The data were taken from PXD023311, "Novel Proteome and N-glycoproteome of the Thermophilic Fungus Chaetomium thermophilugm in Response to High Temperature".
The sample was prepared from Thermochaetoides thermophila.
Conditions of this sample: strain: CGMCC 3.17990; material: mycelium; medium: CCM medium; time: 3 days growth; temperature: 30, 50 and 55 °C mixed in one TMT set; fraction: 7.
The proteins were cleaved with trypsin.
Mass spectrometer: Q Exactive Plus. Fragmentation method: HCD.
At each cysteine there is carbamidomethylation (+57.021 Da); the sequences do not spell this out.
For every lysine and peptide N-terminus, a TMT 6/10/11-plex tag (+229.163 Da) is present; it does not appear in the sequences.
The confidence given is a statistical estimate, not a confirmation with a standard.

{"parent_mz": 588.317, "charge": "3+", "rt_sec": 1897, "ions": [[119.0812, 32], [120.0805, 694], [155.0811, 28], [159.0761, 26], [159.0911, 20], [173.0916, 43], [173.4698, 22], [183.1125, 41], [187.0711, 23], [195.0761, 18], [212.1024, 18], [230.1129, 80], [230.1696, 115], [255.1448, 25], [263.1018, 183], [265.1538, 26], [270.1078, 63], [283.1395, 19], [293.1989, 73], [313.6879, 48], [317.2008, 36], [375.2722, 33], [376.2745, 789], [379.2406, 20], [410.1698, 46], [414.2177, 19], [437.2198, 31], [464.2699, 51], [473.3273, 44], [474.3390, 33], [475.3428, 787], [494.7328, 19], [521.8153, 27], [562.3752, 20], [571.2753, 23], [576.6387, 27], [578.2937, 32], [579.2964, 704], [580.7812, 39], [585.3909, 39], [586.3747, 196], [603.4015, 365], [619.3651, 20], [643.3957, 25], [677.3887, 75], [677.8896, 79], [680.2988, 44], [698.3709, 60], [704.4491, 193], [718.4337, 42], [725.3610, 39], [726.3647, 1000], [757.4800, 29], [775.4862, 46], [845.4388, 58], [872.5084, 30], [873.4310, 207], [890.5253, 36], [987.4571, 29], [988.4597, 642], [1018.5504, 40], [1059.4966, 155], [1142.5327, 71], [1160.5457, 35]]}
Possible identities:
- SFDFFDATQVK, 99%
PTMs: only the fixed ones | Matched intensity: 85% | Bond coverage: 10 of 10 | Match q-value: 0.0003 | Observed mass: 1761.929 Da
Peak labels: 120.0805: imm F; 155.0811: int(AT-H2O); 159.0761: int(DA-CO); 173.0916: int(AT); 187.0711: int(DA); 212.1024: int(TQ-H2O); 230.1129: int(TQ); 230.1696: intact tag; 263.1018: int(FD); 317.2008: b1; 376.2745: y1; 379.2406: y5-H2O^2; 410.1698: int(FDF); 464.2699: b2; 475.3428: y2; 579.2964: b3; 585.3909: y3-H2O; 586.3747: y3-NH3; 603.4015: y3; 698.3709: a4; 704.4491: y4; 726.3647: b4; 757.4800: y5-H2O; 775.4862: y5; 845.4388: a5; 872.5084: y6-H2O; 873.4310: b5; 988.4597: b6; 1059.4966: b7; 1142.5327: b8-H2O; 1160.5457: b8